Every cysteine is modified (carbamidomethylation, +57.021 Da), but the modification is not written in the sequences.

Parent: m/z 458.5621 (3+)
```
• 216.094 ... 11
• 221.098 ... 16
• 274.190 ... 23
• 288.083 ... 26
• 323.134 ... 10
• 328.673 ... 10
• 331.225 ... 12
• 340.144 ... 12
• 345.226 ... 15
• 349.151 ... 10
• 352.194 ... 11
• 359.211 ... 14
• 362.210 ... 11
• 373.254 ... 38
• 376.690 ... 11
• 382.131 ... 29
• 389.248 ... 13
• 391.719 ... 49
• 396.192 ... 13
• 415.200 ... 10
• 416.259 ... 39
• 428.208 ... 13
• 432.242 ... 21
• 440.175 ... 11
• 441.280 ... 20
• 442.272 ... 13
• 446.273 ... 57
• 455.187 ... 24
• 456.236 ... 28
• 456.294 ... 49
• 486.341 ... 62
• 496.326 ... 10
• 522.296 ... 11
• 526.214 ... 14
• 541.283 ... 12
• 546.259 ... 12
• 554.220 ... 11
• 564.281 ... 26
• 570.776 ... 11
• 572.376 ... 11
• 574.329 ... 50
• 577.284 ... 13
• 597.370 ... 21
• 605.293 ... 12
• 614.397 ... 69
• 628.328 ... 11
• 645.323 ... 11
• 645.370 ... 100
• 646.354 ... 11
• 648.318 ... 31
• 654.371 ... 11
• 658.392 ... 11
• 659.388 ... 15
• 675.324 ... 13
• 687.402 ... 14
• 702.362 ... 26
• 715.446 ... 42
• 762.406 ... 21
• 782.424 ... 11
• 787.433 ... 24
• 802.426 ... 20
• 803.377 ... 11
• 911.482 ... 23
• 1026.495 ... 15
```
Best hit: FVTDEHAQGTLR, very strong
PTMs: none
Chemical formula: C59H92N18O20
Precursor mass error: -6.6 ppm
Bond coverage: 8 of 11
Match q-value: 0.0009
Residues whose order the peaks leave open: F1-V2, T10-R12
Ions assigned: 645.37 y6, 446.27 y4, 574.33 y5, 391.72 y7(2+), 456.24 y8(2+), 564.28 y10(2+), 911.48 y8, 1026.50 y9, 389.25 y3, 605.29 y11-NH3(2+), 782.42 y7

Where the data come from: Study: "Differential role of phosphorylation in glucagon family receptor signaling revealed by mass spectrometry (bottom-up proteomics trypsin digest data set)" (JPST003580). The biological source of the sample is Homo sapiens. Sample conditions: strain: FreeStyle 293-F; material: cells; treatment: glucagon (1-29); dose: 1 µM; time: 10 min. For digestion, trypsin was used.